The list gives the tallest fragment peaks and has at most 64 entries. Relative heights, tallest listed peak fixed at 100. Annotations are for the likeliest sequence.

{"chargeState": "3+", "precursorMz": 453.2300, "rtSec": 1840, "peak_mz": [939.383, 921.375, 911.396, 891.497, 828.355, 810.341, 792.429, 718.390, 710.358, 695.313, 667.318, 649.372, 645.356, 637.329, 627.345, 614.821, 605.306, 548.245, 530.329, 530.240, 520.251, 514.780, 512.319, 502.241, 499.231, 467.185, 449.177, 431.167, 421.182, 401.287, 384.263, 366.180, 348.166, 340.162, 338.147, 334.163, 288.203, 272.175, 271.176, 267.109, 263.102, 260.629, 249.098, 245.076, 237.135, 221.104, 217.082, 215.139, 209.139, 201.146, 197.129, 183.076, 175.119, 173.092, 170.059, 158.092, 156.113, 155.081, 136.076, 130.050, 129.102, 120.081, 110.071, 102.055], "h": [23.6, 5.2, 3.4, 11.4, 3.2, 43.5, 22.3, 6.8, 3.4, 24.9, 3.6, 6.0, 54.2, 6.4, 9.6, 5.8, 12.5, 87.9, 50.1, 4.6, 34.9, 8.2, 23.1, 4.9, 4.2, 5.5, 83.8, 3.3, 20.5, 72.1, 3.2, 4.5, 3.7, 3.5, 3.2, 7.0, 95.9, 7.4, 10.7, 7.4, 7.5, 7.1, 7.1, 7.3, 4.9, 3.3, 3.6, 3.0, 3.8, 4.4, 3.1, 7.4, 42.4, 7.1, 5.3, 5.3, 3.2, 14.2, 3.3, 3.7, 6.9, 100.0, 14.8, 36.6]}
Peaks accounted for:
- y1 +R, 175.119
- y2 +L, 288.203
- y3 +L, 401.287
- y3^2, 201.146
- y4 +E, 530.329
- y5 +D, 645.356
- y6 +F, 792.429
- y7 +V, 891.497
- y8^2 +H, 514.780
- y10^2 +AE, 614.821
- b4, 467.185
- b7 +VFD, 828.355
- y1-NH3, 158.092
- y2-NH3, 271.176
- y3-NH3, 384.263
- y4-H2O, 512.319
- y5-H2O, 627.345
- b2-H2O, 183.076
- b4-H2O, 449.177
- b5-H2O, 548.245
- b6-H2O, 695.313
- b6-H2O^2, 348.166
- b7-H2O, 810.341
- b8-H2O, 939.383
- a1, 102.055
- a2, 173.092
- internal-HV-CO, 209.139
- internal-DE-CO, 217.082
- internal-HV, 237.135
- internal-DE, 245.076
- internal-EH-H2O, 249.098
- internal-FD, 263.102
- internal-EH, 267.109
- internal-AEH, 338.147
- internal-HVFD, 499.231
- imm H, 110.071
- imm F, 120.081
Candidate: EAEHVFDELLR, probability 99%
Modified residues: none | Theoretical neutral mass: 1356.6674 Da | Share of listed intensity explained: 83% | Bond coverage: 9 of 10 | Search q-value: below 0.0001 | Protein: Uncharacterized protein (Amuc_2133, B2UPR4) | Organism: Akkermansia muciniphila | Precursor neutral mass: 1356.668 Da | Stretches of unproven order: A2-E3

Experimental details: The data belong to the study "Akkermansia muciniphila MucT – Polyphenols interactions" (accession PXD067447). Sample source (organism): Akkermansia muciniphila ATCC BAA-835. The sample: strain: MucT (ATCC BAA-835); material: cells; medium: basal medium; treatment: vehicle control; time: 21 h. Digestion protease: trypsin. MS/MS on Orbitrap Exploris 480, fragmentation by HCD.